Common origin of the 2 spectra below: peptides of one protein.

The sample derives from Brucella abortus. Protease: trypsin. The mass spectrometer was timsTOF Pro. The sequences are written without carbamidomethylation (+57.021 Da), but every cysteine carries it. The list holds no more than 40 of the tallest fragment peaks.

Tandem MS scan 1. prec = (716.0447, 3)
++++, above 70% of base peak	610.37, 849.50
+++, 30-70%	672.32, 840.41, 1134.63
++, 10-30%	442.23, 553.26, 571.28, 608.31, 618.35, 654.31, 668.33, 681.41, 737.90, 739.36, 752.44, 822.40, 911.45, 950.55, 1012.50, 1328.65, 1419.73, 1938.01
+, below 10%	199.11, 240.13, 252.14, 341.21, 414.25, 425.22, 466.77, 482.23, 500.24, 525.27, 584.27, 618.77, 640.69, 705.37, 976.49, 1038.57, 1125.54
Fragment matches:
int. PAA	240.13
b3-H2O	252.14
y7 2+	341.21
y4	414.25
b5	442.23
y10-H2O 2+	466.77
int. PTAET	500.24
int. PAATPS	525.27
b6-H2O	553.26
b6	571.28
y6	610.37
y13 2+	618.35
b7-H2O	654.31
b7	672.32
y7	681.41
y16 2+	737.90
y8	752.44
b9-H2O	822.40
b9	840.41
y9	849.50
b10	911.45
y10	950.55
b11	1012.50
y12	1134.63
Candidate: ATPTAETPAATPSTPAAPVPAAR - 99%

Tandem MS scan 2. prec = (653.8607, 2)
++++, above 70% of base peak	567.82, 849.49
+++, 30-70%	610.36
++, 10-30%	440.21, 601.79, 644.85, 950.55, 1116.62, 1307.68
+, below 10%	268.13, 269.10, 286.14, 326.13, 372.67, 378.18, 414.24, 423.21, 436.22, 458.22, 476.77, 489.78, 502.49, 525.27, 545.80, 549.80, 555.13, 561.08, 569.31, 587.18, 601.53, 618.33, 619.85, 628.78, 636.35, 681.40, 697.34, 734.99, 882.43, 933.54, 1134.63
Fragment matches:
b5-H2O	440.21
b5	458.22
int. PSTPAA	525.27
y12 2+	567.82
y6	610.36
p-H2O 2+	644.85
y7	681.40
b8	697.34
y9	849.49
y10	950.55
y12-H2O	1116.62
y12	1134.63
Candidate: ATPSTPAAPVPAAR - 99%

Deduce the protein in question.
DUF3597 domain-containing protein (BruAb2_0856, Q577D7).

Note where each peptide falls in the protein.
ATPTAETPAATPSTPAAPVPAAR (18-40), ATPSTPAAPVPAAR (27-40).

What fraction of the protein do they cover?
23 of 130 amino acid residues (18%).